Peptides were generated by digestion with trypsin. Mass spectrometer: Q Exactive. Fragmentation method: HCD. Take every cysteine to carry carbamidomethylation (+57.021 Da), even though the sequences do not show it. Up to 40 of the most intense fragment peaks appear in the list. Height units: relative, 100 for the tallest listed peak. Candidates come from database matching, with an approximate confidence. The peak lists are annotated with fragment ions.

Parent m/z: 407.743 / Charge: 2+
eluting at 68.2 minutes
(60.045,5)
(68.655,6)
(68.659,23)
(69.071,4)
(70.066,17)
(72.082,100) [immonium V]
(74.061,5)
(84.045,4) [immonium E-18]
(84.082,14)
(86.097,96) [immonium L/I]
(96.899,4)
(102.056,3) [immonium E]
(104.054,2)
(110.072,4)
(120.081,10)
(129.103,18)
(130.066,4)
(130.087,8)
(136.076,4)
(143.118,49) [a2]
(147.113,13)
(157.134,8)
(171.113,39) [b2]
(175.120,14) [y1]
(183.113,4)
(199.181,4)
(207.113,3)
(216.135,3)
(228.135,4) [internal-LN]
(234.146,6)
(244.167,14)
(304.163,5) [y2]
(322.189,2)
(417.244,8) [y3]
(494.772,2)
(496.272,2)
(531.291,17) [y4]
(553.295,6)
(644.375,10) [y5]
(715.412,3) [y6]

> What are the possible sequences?
1. VALNLER, 99%

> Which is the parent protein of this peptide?
SPRY domain-containing protein 4 (Spryd4, Q91WK1), residues 64 to 70.

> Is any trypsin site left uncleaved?
Count: 0.